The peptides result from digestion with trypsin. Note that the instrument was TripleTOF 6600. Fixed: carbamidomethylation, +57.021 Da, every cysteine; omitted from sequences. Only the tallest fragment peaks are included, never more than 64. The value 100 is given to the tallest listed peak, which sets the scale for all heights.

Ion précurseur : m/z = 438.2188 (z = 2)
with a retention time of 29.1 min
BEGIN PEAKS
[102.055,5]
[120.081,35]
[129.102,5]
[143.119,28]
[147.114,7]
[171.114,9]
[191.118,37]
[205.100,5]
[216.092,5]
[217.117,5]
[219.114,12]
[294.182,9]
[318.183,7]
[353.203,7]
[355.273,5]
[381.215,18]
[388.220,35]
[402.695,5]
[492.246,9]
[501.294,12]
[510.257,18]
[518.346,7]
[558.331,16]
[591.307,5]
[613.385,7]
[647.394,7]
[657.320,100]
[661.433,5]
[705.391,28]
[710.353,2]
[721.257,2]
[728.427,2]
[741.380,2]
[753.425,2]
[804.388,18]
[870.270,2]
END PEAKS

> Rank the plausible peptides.
AFFESFK (prob. 99%)

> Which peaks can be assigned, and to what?
m/z 102.055: E immonium
m/z 120.081: F immonium
m/z 129.102: y1-H2O
m/z 147.114: y1
m/z 191.118: a2
m/z 219.114: b2
m/z 294.182: y2
m/z 381.215: y3
m/z 402.695: y6(2+)
m/z 492.246: y4-H2O
m/z 510.257: y4
m/z 657.320: y5
m/z 804.388: y6